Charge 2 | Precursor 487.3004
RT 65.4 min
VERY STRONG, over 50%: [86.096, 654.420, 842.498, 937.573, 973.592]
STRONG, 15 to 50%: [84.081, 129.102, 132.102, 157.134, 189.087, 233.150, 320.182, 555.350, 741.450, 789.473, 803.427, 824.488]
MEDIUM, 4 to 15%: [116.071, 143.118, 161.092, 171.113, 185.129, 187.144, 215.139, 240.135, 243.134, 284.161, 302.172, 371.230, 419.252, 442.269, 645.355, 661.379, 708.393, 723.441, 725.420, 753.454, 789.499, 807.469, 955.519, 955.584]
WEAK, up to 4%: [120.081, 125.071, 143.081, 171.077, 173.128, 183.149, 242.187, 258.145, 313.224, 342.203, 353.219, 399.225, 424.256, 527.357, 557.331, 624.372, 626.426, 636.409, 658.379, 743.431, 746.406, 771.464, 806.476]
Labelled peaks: 132.102: y1+ | 233.150: y2+ | 320.182: y3+ | 419.252: y4+ | 661.379: y6+ | 789.473: y7+ | 185.129: b2+ | 313.224: b3+ | 442.269: b4+ | 555.350: b5+ | 654.420: b6+ | 741.450: b7+ | 371.230: b7++ | 842.498: b8+ | 215.139: y2-H2O+ | 302.172: y3-H2O+ | 771.464: y7-H2O+ | 424.256: b4-H2O+ | 636.409: b6-H2O+ | 723.441: b7-H2O+ | 824.488: b8-H2O+ | 157.134: a2+ | 527.357: a5+ | 626.426: a6+ | 973.592: precursor+ | 161.092: ST-CO internal | 171.077: ST-H2O internal | 189.087: ST internal | 240.135: KE-H2O internal | 242.187: LK internal | 243.134: EL internal | 258.145: KE internal | 342.203: ELV internal | 84.081: imm(K-NH3) | 86.096: imm(L/I)
Interpretation: ALKELVSTI (confidence 99%)
Modified residues: none
Molecular formula: C44H80N10O14
Theoretical neutral mass: 972.5855 Da
Explained intensity: 71%
Cleavages seen: 7 of 8
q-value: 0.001
Observed mass: 972.586 Da
Order not fixed by the main ion series: A1-L2

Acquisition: Derived from Homo sapiens. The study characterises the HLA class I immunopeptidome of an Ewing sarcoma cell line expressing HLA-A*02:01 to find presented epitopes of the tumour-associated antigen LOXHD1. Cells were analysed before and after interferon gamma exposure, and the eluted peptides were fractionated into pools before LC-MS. Experimental condition: run type: fraction series; strain: SK-N-MC expressing HLA-A*02:01; material: cells; health: Ewing sarcoma; treatment: untreated; extract: HLA class I peptides (bb7.2 immunoprecipitation); fraction: 3. No protease was used to prepare these peptides. Source instrument: Orbitrap Fusion.